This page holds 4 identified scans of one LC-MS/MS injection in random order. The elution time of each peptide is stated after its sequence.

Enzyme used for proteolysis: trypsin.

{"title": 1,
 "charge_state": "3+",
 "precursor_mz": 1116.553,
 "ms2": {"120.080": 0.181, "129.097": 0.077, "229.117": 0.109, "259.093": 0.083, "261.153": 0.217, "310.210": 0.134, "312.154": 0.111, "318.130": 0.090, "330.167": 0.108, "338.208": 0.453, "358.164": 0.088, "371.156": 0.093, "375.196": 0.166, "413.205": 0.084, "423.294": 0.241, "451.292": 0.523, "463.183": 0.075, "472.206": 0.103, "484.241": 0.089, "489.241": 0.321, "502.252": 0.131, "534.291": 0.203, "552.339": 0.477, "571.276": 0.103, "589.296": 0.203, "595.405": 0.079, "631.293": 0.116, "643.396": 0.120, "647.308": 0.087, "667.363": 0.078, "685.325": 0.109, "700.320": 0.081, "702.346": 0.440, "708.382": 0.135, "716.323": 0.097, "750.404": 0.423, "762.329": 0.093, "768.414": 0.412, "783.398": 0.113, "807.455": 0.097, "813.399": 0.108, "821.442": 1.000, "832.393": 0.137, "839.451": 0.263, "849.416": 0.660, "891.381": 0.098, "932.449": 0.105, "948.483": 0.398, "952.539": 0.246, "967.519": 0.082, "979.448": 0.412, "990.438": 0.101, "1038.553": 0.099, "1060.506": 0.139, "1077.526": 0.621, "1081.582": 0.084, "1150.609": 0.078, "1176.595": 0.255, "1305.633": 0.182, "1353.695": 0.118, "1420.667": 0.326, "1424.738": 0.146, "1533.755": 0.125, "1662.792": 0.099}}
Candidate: [-17.0265]-QIIITDTALESIAGFEELDEVEVFNVNNNK, very strong
Matched peaks:
y2 261.153
y3 375.196
y4 489.241
y6 702.346
y7 849.416
y8 948.483
y9 1077.526
y10 1176.595
y11 1305.633
y12 1420.667
y13 1533.755
y14 1662.792
b3 338.208
b4 451.292
b5 552.339
b6 667.363
b7 768.414
b8 839.451
b9 952.539
b10 1081.582
y4-NH3 472.206
y5-NH3 571.276
y6-NH3 685.325
y7-NH3 832.393
y9-NH3 1060.506
b7-H2O 750.404
b8-H2O 821.442
b11-H2O 1150.609
a3 310.210
a4 423.294
internal LD 229.117
internal EE 259.093
internal ITD-H2O 312.154
internal TDT 318.130
internal ITD 330.167
internal GFEE 463.183
Imm-F 120.080
tR = 85.8 min

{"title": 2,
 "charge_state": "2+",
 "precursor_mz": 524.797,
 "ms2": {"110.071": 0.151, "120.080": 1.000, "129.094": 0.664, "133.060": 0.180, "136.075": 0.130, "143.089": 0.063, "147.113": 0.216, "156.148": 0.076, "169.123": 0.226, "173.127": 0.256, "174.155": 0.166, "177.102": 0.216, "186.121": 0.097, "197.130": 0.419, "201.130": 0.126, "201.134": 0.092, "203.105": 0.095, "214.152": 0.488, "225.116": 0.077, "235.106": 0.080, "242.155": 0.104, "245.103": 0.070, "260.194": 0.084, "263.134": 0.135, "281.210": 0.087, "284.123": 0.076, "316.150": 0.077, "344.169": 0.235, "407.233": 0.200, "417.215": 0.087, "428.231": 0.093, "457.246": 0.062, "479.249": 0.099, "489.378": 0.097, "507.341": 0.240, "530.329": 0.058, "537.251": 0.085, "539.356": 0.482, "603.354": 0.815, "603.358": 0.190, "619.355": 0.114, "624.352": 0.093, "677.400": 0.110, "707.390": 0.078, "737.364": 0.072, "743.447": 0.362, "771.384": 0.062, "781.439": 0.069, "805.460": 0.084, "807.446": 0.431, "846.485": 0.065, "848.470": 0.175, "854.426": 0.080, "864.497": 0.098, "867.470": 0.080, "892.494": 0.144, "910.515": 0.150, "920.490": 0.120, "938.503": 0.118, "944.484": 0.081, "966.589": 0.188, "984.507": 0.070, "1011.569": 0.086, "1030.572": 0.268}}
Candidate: QIGFPVM[+15.9949]IK, very strong
Matched peaks:
y1 147.113
y2 260.194
y3 407.233
y5 603.354
y7 807.446
y5-CH4SO 539.356
y7-CH4SO 743.447
b4-H2O 428.231
b6-H2O 624.352
b7-H2O 771.384
a2 214.152
internal PVM[+15.9949]I 457.246
Imm-F 120.080
tR = 41.2 min

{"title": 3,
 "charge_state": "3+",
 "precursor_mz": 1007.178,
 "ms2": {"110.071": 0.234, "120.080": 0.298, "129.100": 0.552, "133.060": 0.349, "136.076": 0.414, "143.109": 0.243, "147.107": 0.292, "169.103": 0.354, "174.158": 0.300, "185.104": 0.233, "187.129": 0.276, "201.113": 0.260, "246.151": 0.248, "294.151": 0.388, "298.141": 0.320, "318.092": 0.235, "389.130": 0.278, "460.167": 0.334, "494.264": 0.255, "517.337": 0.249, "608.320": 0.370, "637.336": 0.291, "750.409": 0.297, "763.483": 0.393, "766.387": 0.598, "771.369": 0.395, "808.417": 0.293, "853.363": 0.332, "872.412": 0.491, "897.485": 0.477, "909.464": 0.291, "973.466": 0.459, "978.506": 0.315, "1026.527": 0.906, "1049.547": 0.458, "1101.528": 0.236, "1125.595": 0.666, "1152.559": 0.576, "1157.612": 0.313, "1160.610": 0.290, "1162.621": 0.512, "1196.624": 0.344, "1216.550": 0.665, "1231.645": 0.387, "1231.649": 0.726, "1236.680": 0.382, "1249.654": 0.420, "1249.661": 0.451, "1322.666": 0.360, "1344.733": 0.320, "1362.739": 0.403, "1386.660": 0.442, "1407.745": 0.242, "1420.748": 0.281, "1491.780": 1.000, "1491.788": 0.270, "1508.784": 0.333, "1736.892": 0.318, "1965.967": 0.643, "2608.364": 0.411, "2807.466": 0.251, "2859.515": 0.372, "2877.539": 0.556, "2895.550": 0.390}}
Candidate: APEALFHPSVLSLEAAGIDQTTYNSIM[+15.9949]K, very strong
Matched peaks:
y2 294.151
y4 494.264
y6 771.369
y7 872.412
y8 973.466
y9 1101.528
y10 1216.550
y12 1386.660
b3 298.141
b7 766.387
b10 1049.547
b11 1162.621
b12 1249.654
b13 1362.739
b14 1491.788
y8-CH4SO 909.464
y10-CH4SO 1152.559
y12-CH4SO 1322.666
y19-H2O++ 1026.527
b12-H2O 1231.645
b13-H2O 1344.733
b16-H2O++ 808.417
Imm-H 110.071
Imm-F 120.080
Imm-Y 136.076
tR = 57.2 min

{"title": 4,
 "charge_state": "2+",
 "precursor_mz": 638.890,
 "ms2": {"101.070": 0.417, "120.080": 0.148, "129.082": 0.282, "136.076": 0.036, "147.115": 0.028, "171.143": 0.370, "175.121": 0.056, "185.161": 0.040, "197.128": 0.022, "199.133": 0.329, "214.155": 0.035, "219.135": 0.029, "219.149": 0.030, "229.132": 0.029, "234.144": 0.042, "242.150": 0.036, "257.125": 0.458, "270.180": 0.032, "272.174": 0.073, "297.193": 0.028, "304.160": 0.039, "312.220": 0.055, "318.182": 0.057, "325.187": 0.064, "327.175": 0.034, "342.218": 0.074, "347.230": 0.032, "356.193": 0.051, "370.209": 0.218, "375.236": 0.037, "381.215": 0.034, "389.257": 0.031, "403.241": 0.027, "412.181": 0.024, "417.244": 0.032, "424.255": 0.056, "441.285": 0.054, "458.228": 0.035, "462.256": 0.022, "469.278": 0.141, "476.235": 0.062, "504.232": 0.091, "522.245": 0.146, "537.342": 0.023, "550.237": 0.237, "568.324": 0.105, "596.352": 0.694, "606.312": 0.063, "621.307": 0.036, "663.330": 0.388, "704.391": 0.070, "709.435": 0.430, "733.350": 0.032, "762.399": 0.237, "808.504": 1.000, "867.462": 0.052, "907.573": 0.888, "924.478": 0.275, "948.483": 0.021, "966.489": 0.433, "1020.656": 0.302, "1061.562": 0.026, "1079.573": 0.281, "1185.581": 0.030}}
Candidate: GAQIVVIPAGVPR, very strong
Matched peaks:
y1 175.121
y2 272.174
y6 596.352
y7 709.435
y8 808.504
y9 907.573
y10 1020.656
b3 257.125
b4 370.209
b5 469.278
a2 101.070
a3 229.132
a5 441.285
internal VP 197.128
internal QI-CO 214.155
internal QI 242.150
internal PAGV 325.187
tR = 40.5 min